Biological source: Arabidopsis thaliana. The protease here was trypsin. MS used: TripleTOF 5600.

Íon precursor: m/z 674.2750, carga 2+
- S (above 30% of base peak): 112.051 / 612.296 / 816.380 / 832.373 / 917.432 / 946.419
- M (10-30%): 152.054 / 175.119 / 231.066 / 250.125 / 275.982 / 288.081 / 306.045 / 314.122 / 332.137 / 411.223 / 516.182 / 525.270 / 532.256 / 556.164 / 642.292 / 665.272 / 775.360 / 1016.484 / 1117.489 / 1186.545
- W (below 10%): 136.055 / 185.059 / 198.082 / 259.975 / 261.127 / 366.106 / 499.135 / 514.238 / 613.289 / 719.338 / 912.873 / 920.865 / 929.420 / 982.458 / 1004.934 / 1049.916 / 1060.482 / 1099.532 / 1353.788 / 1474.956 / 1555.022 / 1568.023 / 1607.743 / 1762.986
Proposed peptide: DDGNNGYSGGYTK (high, 99%)
Modified residues: none; Molecular formula: C55H78N16O24; Calculated monoisotopic mass: 1346.5375 Da; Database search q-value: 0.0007; Neutral mass: 1346.535 Da; Residues the ladder does not order: Y11-K13
Matched peaks:
612.296 y6
832.373 y8
946.419 y9
775.360 y7
231.066 b2
411.223 y3
525.270 y5
1117.489 y11
665.272 parent-18^2
556.164 b6-17
288.081 b3
499.135 b5-17
1060.482 y10